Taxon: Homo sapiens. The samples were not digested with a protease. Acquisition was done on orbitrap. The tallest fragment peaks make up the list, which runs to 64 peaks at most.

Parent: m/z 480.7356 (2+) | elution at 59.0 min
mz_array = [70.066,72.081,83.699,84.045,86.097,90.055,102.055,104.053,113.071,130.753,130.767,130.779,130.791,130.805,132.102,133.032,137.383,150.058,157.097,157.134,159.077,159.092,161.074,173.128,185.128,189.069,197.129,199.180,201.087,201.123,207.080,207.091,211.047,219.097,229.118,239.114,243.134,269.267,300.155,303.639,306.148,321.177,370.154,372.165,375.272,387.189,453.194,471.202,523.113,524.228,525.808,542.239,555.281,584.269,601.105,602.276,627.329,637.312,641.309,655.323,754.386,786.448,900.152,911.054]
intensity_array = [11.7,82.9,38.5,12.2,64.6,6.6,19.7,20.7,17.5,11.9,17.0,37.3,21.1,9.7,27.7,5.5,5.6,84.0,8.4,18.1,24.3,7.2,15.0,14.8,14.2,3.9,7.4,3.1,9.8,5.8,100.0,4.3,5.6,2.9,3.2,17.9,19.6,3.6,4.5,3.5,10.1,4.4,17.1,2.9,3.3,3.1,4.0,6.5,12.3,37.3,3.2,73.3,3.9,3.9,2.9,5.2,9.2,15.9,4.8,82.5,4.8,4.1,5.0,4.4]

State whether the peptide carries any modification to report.
No reportable modification.

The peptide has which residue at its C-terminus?
M (methionine).

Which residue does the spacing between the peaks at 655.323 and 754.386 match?
With a residue mass of 99.068, valine (V) matches the gap of 99.063.

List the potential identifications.
* THMTAIVGM: secure, 99%

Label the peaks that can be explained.
72.081 imm(V) | 86.097 imm(L/I) | 104.053 imm(M) | 150.058 y1 | 157.097 internal-VG | 157.134 internal-AI-CO | 185.128 internal-AI | 189.069 y2-H2O | 207.080 y2 | 239.114 b2 | 306.148 y3 | 370.154 b3 | 453.194 b4-H2O | 471.202 b4 | 524.228 b5-H2O | 542.239 b5 | 627.329 a6 | 637.312 b6-H2O | 655.323 b6 | 754.386 b7

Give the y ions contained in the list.
y1, y2 and y3.

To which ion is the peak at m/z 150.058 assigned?
m/z 150.058 is y1: the last residue (M), charge 1+.

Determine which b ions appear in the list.
b2, b3, b4, b5, b6 and b7.

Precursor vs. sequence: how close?
Calculated m/z 480.7357 implies an error of -0.2 ppm.